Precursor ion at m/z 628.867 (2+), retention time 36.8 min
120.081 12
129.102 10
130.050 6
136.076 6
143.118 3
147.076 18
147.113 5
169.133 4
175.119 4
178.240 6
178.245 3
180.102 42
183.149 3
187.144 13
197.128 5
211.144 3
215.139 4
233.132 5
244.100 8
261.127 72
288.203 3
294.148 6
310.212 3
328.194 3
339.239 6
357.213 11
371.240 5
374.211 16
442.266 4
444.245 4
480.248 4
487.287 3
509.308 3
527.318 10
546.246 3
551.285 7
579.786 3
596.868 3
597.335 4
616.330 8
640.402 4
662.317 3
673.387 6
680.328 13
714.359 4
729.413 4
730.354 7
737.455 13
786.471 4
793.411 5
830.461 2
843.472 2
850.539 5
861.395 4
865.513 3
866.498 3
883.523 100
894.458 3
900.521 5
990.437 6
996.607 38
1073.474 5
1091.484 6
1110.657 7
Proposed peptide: IM(+15.99)IPLKTSPLQ
Probability correct: 0.99
Mods: oxidation on M2; Backbone bonds with an ion: 7 of 10; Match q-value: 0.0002; Organism: Homo sapiens; Order not fixed by the main ion series: I1-M2, K6-T7, P9-L10
Annotated peaks: 147.08 y1 +Q, 357.21 y3 +PL, 444.25 y4 +S, 673.39 y6 +KT, 786.47 y7 +L, 883.52 y8 +P, 442.27 y8++, 996.61 y9 +I, 261.13 b2 +IM(+15.99), 374.21 b3 +I, 900.52 b8, 1110.66 b10 +PL, 130.05 y1-NH3, 328.19 y6-H2O++, 865.51 y8-H2O, 866.50 y8-NH3, 197.13 b2-CH4SO, 310.21 b3-CH4SO, 233.13 a2, 596.87 precursor-CH4SO++, 183.15 internal-IP-CO, 211.14 internal-IP, 339.24 internal-PLK, 527.32 internal-PLKTS
Likely also present: TIRPM(+15.99)DMETIEASVM(+15.99)K/3 at m/z 628.64, with 147.11 y1, 215.14 b2, 294.15 y2, 371.24 b3, 480.25 y4, 551.29 y5, 680.33 y6, 730.35 b6, 793.41 y7, 861.40 b7, 894.46 y8, 990.44 b8, 1091.48 b9

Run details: Biological source: Homo sapiens. The sample: material: post mortem brain cortex. Digested with trypsin. Instrument: Orbitrap Fusion Lumos; fragmentation: HCD.